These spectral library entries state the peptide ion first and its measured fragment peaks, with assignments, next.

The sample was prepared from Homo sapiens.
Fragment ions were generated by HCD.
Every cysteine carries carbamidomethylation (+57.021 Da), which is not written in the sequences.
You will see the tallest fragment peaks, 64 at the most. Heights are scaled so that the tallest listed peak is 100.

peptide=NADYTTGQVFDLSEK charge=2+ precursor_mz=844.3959
BEGIN PEAKS
[101.07,5] immonium Q
[110.07,5]
[113.07,5]
[120.08,7] immonium F
[129.10,9] y1-H2O+
[130.09,8] y1-NH3+
[136.08,33] immonium Y
[141.07,11] int(TG-H2O)
[147.11,15] y1+
[155.08,3]
[158.09,44] a2+
[159.08,3] int(TG)
[169.06,18] b2-NH3+
[175.12,8]
[185.09,5]
[186.09,100] b2+
[186.12,5]
[201.12,8] int(LS)
[216.10,4]
[229.12,6] int(DL)
[242.08,5]
[251.10,15] int(DY-CO)
[258.15,6] y2-H2O+
[265.12,5] int(YT)
[266.08,4]
[276.16,7] y2+
[279.10,6] int(DY)
[283.10,6] b3-H2O+
[284.09,10] b3-NH3+
[287.14,5] int(TGQ)
[301.11,52] b3+
[347.14,4]
[357.14,3]
[362.13,5] int(DYT-H2O)
[363.19,21] y3+
[365.15,9]
[380.14,5] int(DYT)
[402.16,4]
[433.17,4]
[436.18,6] a4+
[436.22,5]
[461.17,3]
[464.18,8] b4+
[476.27,20] y4+
[547.21,6] b5-H2O+
[565.23,6] b5+
[591.30,17] y5+
[648.25,4]
[738.37,33] y6+
[809.35,4]
[837.44,22] y7+
[938.39,7]
[948.47,4] y8-NH3+
[965.50,8] y8+
[1022.52,47] y9+
[1051.48,4]
[1123.56,52] y10+
[1138.51,9]
[1206.60,4] y11-H2O+
[1224.61,50] y11+
[1225.57,17]
[1225.60,18]
[1387.68,20] y12+
[1502.70,21] y13+
END PEAKS
Reliability: 0.99

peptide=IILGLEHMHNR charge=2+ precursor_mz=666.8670
BEGIN PEAKS
[110.07,19] immonium H
[120.08,44]
[129.10,25]
[129.11,3]
[130.09,5]
[136.08,26]
[143.08,3]
[143.12,10] int(LG-CO)
[147.11,14]
[171.11,15] int(LG)
[173.13,5]
[175.12,18] y1+
[178.14,3]
[188.14,33]
[197.13,4]
[199.18,73] a2+
[204.14,11]
[215.14,5] int(LE-CO)
[226.12,3]
[227.10,4]
[227.18,33] b2+
[235.11,5]
[239.18,3]
[243.14,3] int(LE)
[249.10,6] int(EH-H2O)
[252.11,3] int(HN)
[267.11,3] int(EH)
[269.11,5] int(HM)
[272.13,5] y2-NH3+
[283.15,16]
[284.20,17] int(ILG)
[289.16,14] y2+
[311.14,10]
[337.15,4]
[347.67,3] y5++
[351.21,100]
[366.19,3]
[369.29,4] a4+
[379.20,31]
[382.18,9]
[388.16,3]
[397.28,4] b4+
[409.19,4] y3-NH3+
[419.20,3]
[426.22,36] y3+
[450.24,54]
[497.24,4] y8++
[521.28,13]
[540.24,3] y4-NH3+
[550.30,4]
[553.79,3] y9++
[557.26,42] y4+
[558.26,4]
[677.30,6] y5-NH3+
[681.34,6]
[694.32,70] y5+
[805.35,4] y6-H2O+
[819.36,4]
[823.37,20] y6+
[880.40,3]
[936.46,13] y7+
[953.56,3]
[993.47,47] y8+
[1106.55,43] y9+
END PEAKS
Reliability: 0.99